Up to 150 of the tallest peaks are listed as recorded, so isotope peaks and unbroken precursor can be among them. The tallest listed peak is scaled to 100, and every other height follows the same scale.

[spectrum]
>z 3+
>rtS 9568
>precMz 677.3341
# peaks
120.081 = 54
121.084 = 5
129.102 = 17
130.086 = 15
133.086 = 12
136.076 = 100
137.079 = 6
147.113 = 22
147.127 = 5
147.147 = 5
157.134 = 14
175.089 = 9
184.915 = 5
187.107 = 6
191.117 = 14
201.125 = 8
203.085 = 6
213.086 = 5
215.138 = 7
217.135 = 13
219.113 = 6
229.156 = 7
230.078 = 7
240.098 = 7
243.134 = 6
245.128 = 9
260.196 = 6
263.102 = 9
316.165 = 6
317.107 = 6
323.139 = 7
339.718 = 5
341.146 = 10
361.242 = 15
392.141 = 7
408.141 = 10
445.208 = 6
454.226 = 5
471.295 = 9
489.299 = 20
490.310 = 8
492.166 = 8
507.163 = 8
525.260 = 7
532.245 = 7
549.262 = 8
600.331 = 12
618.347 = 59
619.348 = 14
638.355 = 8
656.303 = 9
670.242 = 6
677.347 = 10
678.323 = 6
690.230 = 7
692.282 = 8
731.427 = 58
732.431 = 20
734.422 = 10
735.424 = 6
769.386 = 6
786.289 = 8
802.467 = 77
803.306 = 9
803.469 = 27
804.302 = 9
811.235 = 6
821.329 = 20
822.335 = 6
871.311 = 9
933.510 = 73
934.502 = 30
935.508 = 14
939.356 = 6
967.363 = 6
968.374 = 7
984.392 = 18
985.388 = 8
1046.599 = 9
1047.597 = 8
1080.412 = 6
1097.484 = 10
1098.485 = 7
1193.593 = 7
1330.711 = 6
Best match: LSNDFDEYIMAIEQTIK
Confidence: 99%
Mods: none | Mass error: +4.5 ppm | Bond coverage: 12 of 16 | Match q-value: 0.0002 | Source protein: Complement C3 (C3, P01024) | Protein positions: 1554-1570 | Taxon: Homo sapiens | Measured neutral mass: 2028.980 Da | Termini: one end was not made by the enzyme
Peak labels: 147.113 [y1]; 260.196 [y2]; 361.242 [y3]; 489.299 [y4]; 618.347 [y5]; 731.427 [y6]; 802.467 [y7]; 933.510 [y8]; 1046.599 [y9]; 201.125 [b2]; 692.282 [b6]; 821.329 [b7]; 984.392 [b8]; 1097.484 [b9]; 129.102 [y1-H2O]; 130.086 [y1-NH3]; 471.295 [y4-H2O]; 600.331 [y5-H2O]; 803.306 [b7-H2O]; 804.302 [b7-NH3]; 967.363 [b8-NH3]; 175.089 [int(MA-CO)]; 203.085 [int(MA)]; 215.138 [int(TI)]; 230.078 [int(ND)]; 243.134 [int(IE)]; 263.102 [int(DF)]; 317.107 [int(SND)]; 408.141 [int(DEY)]; 445.208 [int(MAIE)]; 120.081 [F immonium]; 136.076 [Y immonium]; 121.084 [F immonium M+1]; 137.079 [Y immonium M+1]; 619.348 [y5 M+1]; 732.431 [y6 M+1]; 803.469 [y7 M+1]; 822.335 [b7 M+1]; 985.388 [b8 M+1]; 1047.597 [y9 M+1]; 1098.485 [b9 M+1]

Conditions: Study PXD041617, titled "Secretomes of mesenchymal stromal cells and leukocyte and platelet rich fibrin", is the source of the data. This one is from Homo sapiens. Recorded for this sample: material: L-PRF conditioned medium; extract: conditioned medium, 3 kDa ultrafiltration. Proteins were cut into peptides with trypsin. Run on LTQ Orbitrap Elite, fragmented with HCD.